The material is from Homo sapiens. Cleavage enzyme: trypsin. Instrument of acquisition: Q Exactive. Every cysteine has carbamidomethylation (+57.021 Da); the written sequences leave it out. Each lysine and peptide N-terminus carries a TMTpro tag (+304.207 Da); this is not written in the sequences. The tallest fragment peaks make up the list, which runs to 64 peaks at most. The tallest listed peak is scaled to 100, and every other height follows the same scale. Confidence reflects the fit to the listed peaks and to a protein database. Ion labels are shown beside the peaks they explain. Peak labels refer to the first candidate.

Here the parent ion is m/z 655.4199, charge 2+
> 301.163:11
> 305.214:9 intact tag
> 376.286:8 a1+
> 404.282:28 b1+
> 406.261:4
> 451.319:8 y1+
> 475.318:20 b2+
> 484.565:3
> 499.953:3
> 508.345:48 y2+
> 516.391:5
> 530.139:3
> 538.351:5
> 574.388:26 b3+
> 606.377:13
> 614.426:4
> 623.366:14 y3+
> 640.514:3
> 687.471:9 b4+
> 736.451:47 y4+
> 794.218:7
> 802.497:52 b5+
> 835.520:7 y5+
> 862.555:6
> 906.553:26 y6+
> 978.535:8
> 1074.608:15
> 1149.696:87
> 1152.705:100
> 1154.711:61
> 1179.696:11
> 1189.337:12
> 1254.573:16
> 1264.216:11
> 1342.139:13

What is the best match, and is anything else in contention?
VAVLDGK
Estimated probability: 99%

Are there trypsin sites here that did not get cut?
Missed cleavages: none.

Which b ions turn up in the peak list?
b1, b2, b3, b4 and b5.

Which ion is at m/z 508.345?
The peak at m/z 508.345 is assigned to y2+, which represents the last 2 residues (GK), charge 1+.

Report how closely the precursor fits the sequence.
Calc. m/z 655.4204, error -0.8 ppm.